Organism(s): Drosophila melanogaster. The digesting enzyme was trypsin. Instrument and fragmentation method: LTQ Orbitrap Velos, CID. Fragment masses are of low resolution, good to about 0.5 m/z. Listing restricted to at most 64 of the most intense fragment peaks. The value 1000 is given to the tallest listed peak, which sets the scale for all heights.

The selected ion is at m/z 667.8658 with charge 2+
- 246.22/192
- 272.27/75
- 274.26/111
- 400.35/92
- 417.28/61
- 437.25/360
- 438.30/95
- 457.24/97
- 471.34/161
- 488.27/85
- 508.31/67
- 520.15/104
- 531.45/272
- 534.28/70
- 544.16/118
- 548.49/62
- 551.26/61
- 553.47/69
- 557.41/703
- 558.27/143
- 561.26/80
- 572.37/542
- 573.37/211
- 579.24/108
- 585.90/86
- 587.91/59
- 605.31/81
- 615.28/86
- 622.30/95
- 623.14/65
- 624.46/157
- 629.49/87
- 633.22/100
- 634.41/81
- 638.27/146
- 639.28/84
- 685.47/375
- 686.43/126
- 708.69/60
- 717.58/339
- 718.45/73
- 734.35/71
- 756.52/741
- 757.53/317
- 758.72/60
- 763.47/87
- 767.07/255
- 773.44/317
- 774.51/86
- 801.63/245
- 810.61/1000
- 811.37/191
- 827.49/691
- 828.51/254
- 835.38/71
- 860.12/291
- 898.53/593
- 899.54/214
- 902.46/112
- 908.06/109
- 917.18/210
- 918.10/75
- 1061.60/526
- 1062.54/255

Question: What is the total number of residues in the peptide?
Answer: 12 residues.

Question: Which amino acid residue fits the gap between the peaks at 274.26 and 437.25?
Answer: The gap comes to 162.99. The residue that fits is tyrosine (Y), residue mass 163.06.

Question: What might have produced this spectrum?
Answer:
  C[Carbamidomethyl]LYAAAITAKPR: 99%

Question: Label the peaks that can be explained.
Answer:
* 756.52 = y_7
* 827.49 = y_8
* 898.53 = y_9
* 572.37 = y_5
* 1061.60 = y_10
* 685.47 = y_6
* 437.25 = b_3
* 757.53 = y_7 isotope
* 531.45 = y_10^2+
* 1062.54 = y_10 isotope
* 828.51 = y_8 isotope
* 899.54 = y_9 isotope
* 573.37 = y_5 isotope
* 246.22 = a_2
* 471.34 = y_4
* 686.43 = y_6 isotope
* 274.26 = b_2
* 579.24 = b_5
* 438.30 = b_3 isotope
* 622.30 = a_6
* 400.35 = y_3
* 763.47 = b_7
* 561.26 = b_5-18
* 272.27 = y_2
* 508.31 = b_4
* 551.26 = a_5
* 587.91 = y_11^2+

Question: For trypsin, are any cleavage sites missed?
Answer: Missed sites: 0.

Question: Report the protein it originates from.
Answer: Eukaryotic translation elongation factor 2 (eEF2, P13060), residues 714 to 725.

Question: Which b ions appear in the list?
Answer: b2, b3, b4, b5 and b7.